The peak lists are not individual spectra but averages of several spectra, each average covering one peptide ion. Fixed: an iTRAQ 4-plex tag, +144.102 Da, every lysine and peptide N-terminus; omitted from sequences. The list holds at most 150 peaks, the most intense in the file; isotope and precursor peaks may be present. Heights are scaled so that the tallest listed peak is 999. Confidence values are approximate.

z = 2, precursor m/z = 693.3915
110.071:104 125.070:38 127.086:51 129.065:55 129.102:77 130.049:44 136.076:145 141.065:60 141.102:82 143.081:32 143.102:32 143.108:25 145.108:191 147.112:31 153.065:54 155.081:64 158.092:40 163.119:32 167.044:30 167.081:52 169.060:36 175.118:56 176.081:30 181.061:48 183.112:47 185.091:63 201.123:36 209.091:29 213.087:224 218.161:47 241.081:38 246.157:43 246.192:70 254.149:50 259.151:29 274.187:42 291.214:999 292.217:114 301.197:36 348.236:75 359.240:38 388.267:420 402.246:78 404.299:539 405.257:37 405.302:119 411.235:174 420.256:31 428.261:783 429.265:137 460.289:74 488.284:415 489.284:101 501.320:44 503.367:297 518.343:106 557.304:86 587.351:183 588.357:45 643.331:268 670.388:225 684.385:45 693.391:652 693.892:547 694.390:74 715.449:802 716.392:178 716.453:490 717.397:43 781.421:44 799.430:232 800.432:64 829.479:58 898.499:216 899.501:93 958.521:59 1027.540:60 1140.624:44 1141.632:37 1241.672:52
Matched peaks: 175.118 (y1 +R) | 274.187 (y2 +V) | 428.261 (y4 +PG) | 557.304 (y5 +E) | 670.388 (y6 +I) | 799.430 (y7 +E) | 898.499 (y8 +V) | 1027.540 (y9 +E) | 1140.624 (y10 +L) | 246.157 (b1 +T) | 359.240 (b2 +L) | 488.284 (b3 +E) | 587.351 (b4 +V) | 716.392 (b5 +E) | 829.479 (b6 +I) | 958.521 (b7 +E) | 158.092 (y1-NH3) | 411.235 (y4-NH3) | 781.421 (y7-H2O) | 218.161 (a1) | 460.289 (a3) | 684.385 (precursor-H2O++) | 693.391 (precursor++) | 254.149 (internal-PGV) | 145.108 (cleaved tag) | 429.265 (y4 isotope) | 489.284 (b3 isotope) | 588.357 (b4 isotope) | 693.892 (precursor++ isotope) | 694.390 (precursor++ 2nd isotope) | 717.397 (b5 isotope) | 800.432 (y7 isotope) | 899.501 (y8 isotope) | 1141.632 (y10 isotope)
Candidate: TLEVEIEPGVR
Confidence: high, 99%
Theoretical neutral mass: 1384.7684 Da

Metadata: The sample is from Plasmodium falciparum. Spectra were acquired by HCD fragmentation.